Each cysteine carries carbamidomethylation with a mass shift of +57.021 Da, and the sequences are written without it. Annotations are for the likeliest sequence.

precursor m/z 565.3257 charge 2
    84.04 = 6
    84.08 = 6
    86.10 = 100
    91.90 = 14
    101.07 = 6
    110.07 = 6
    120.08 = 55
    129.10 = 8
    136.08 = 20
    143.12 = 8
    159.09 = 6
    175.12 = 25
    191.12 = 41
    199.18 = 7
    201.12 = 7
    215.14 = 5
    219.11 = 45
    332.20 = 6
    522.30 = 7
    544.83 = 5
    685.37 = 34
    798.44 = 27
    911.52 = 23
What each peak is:
imm(L/I) 86.10
imm(F) 120.08
imm(Y) 136.08
y1 175.12
a2 191.12
b2 219.11
b3 332.20
y4 522.30
y5 685.37
y6 798.44
y7 911.52
Proposed peptide: AFLLYSFLR (very high)
Molecular formula: C57H84N12O12
Calculated monoisotopic mass: 1128.6332 Da
Mass error: +3.3 ppm
Backbone bonds with an ion: 5 of 8
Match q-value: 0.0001
Source protein: KICSTOR complex protein SZT2 (SZT2, Q5T011)
Residues: 344-352
Precursor neutral mass: 1128.637 Da

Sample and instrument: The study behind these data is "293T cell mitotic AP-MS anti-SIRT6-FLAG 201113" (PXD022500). The sample is from Homo sapiens. Sample details: strain: HEK293T; material: cells; treatment: paclitaxel (mitotic arrest); time: mitosis; medium: DMEM with 10% fetal bovine serum; extract: anti-FLAG immunoprecipitation, in-gel digest. Protease for the digest: trypsin. Fragmentation was carried out by HCD, with Q Exactive HF as the instrument.